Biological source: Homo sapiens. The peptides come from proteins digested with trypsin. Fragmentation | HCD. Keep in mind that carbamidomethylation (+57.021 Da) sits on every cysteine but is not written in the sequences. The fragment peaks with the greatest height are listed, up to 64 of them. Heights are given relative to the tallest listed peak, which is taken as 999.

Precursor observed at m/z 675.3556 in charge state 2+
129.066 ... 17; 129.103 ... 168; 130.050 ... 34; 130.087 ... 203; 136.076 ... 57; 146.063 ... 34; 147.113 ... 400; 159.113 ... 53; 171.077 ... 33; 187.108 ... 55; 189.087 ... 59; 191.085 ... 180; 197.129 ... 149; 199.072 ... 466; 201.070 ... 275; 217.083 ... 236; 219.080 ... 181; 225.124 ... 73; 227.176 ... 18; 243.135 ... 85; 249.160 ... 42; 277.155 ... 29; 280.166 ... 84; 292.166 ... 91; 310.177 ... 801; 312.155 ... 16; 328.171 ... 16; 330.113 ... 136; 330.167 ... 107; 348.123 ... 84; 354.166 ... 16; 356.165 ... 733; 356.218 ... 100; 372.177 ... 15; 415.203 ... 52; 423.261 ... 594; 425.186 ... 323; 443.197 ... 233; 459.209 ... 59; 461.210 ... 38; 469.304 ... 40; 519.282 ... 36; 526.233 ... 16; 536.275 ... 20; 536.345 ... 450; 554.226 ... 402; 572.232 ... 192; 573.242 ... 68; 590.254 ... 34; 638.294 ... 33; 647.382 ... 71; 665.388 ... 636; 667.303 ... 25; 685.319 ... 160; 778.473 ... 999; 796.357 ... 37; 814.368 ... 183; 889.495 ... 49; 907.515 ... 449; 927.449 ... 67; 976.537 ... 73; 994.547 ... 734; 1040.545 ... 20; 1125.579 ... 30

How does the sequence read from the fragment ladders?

The precursor at m/z 675.3556 with charge 2+ has a neutral mass of 1348.697 Da.

y series, reading in from the C-terminus, initial value water plus a proton (19.018):
y1 147.113: +128.095 = K
y2 310.177: +163.064 = Y
y3 423.261: +113.084 = L/I
y4 536.345: +113.084 = L/I
y5 665.388: +129.043 = E
y6 778.473: +113.085 = L/I
y7 907.515: +129.042 = E
y8 994.547: +87.032 = S
y9 1125.579: +131.032 = M
Going from the last y ion to the whole peptide (MH+): 224.12 = a gap, left open

b series (read from the N-terminus; start 1.007, a proton):
b(n) 225.124: +224.117 = a gap, left open
b(n) 356.165: +131.041 = M
b(n) 443.197: +87.032 = S
b(n) 685.319: +242.122 = a gap that may be E + L/I, or K + N (this step gives no order)
b(n) 814.368: +129.049 = E
b(n) 927.449: +113.081 = L/I
Delta (MH+ - H2O - last b): 404.24 = a gap, left open

Putting the steps together: [224.117 Da]MSELELLYK. This is not a full sequence. L stands for leucine or isoleucine, which have the same mass.

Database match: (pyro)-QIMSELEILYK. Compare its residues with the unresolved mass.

224.117 = (pyro)-QI (calculated 224.116)
Whole peptide: calculated 1348.695 Da, measured 1348.697.

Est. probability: 0.99
Peak labels:
* 129.103 = y1-18
* 130.087 = y1-17
* 136.076 = immonium Y
* 147.113 = y1
* 189.087 = internal-SE-28
* 191.085 = internal-MS-28
* 197.129 = a2
* 199.072 = internal-SE-18
* 201.070 = internal-MS-18
* 217.083 = internal-SE
* 219.080 = internal-MS
* 225.124 = b2
* 227.176 = internal-IL
* 243.135 = internal-EL
* 249.160 = internal-LY-28
* 277.155 = internal-LY
* 292.166 = y2-18
* 310.177 = y2
* 312.155 = internal-SEL-18
* 328.171 = a3
* 330.113 = internal-MSE-18
* 330.167 = internal-SEL
* 348.123 = internal-MSE
* 354.166 = internal-ELE-18
* 356.165 = b3
* 356.218 = internal-LEI
* 372.177 = internal-ELE
* 415.203 = a4
* 423.261 = y3
* 425.186 = b4-18
* 443.197 = b4
* 459.209 = internal-SELE
* 461.210 = internal-IMSE
* 469.304 = internal-LEIL
* 519.282 = internal-EILY
* 536.345 = y4
* 554.226 = b5-18
* 647.382 = y5-18
* 665.388 = y5
* 685.319 = b6
* 778.473 = y6
* 796.357 = b7-18
* 814.368 = b7
* 907.515 = y7
* 927.449 = b8
* 976.537 = y8-18
* 994.547 = y8
* 1125.579 = y9